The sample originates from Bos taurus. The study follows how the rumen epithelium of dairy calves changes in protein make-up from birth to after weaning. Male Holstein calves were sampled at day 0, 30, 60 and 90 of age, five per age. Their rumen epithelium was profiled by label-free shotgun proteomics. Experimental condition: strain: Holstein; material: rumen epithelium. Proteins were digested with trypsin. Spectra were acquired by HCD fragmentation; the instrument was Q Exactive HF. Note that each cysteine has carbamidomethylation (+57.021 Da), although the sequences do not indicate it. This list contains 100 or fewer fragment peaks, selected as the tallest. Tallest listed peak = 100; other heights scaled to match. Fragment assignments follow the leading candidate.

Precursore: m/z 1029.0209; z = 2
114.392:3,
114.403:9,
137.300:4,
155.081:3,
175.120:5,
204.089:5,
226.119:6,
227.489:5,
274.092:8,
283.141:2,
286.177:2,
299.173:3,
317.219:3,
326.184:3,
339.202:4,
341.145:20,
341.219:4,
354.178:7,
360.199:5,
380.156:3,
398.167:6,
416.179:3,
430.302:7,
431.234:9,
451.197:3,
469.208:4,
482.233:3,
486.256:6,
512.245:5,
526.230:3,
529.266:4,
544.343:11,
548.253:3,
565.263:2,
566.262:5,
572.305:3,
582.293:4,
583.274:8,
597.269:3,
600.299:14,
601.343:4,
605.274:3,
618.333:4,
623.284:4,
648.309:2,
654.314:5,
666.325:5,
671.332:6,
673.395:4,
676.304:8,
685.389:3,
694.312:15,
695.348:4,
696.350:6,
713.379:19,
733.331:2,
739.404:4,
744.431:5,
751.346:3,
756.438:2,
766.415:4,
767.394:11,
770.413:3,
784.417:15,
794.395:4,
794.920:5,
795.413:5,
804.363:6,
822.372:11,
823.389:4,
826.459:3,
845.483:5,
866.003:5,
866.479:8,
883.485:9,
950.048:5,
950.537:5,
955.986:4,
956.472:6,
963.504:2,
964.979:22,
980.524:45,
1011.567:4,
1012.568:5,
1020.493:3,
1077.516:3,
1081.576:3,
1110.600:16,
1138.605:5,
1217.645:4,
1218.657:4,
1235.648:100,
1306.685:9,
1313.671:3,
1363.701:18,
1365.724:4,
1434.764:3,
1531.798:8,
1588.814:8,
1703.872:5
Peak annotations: 175.120 = y1; 360.199 = y3; 431.234 = y4; 601.343 = y6; 826.459 = y8; 883.485 = y9; 980.524 = y10; 1081.576 = y11; 1138.605 = y12; 1235.648 = y13; 618.333 = y13++; 1306.685 = y14; 1363.701 = y15; 1434.764 = y16; 1531.798 = y17; 766.415 = y17++; 1588.814 = y18; 794.920 = y18++; 1703.872 = y19; 964.979 = y22++; 226.119 = b3; 283.141 = b4; 354.178 = b5; 469.208 = b6; 526.230 = b7; 623.284 = b8; 694.312 = b9; 751.346 = b10; 822.372 = b11; 1077.516 = b14; 963.504 = y10-NH3; 1217.645 = y13-H2O; 955.986 = y22-H2O++; 956.472 = y22-NH3++; 451.197 = b6-H2O; 605.274 = b8-H2O; 676.304 = b9-H2O; 733.331 = b10-H2O; 804.363 = b11-H2O; 326.184 = a5; 666.325 = a9; 1020.493 = parent-NH3++; 155.081 = internal PG; 299.173 = internal QGI; 341.145 = internal PGAD; 398.167 = internal PGADG; 1218.657 = y13-H2O isotope
Sequence: GAPGADGPAGAPGTPGPQGIAGQR, probability 0.90
Formula: C86H137N29O30
Precursor mass error: +9.1 ppm
Intensity explained: 59%
Bonds covered: 19 of 23
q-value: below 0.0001
Precursor neutral mass: 2056.027 Da
Residues whose order the peaks leave open: G1-A2, P17-Q18, G19-I20, G22-Q23